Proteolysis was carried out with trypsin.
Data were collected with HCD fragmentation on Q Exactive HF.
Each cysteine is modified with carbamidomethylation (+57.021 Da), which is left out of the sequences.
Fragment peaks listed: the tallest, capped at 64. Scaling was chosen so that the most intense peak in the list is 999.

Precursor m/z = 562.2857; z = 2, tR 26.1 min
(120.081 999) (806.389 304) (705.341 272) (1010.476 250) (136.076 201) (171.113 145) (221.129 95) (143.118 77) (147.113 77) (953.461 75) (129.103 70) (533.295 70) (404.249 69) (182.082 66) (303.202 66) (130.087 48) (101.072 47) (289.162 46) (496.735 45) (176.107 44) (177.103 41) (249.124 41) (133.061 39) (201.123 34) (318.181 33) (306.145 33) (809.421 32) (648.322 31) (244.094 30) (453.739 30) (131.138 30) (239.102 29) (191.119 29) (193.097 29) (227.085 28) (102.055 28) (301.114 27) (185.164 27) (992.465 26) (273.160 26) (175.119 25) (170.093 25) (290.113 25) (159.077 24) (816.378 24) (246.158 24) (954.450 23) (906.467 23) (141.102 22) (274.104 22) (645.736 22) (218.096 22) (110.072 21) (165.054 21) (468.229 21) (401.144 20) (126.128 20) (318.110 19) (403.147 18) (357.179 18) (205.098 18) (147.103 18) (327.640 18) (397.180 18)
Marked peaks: y1 +K 147.11, y3 +GV 303.20, y4 +T 404.25, y5 +E 533.30, y6 +D 648.32, y7 +G 705.34, y8 +T 806.39, y9 +F 953.46, y10 +G 1010.48, b2 +LG 171.11, b3 +F 318.18, y1-H2O 129.10, y1-NH3 130.09, y9-H2O²⁺ 468.23, y10-H2O 992.47, y10-H2O²⁺ 496.74, a2 143.12, internal-TG 159.08, internal-GF-CO 177.10, internal-GF 205.10, internal-FT-CO 221.13, internal-FT 249.12, internal-TGD 274.10, internal-GFT 306.15, internal-TGDE 403.15, immonium E 102.06, immonium F 120.08
Top hit: LGFTGDETGVK
Confidence in the match: 99%
PTMs: none
Calculated mass: 1122.5557 Da
Bonds covered: 9 of 10
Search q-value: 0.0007
Order not fixed by the main ion series: G9-V10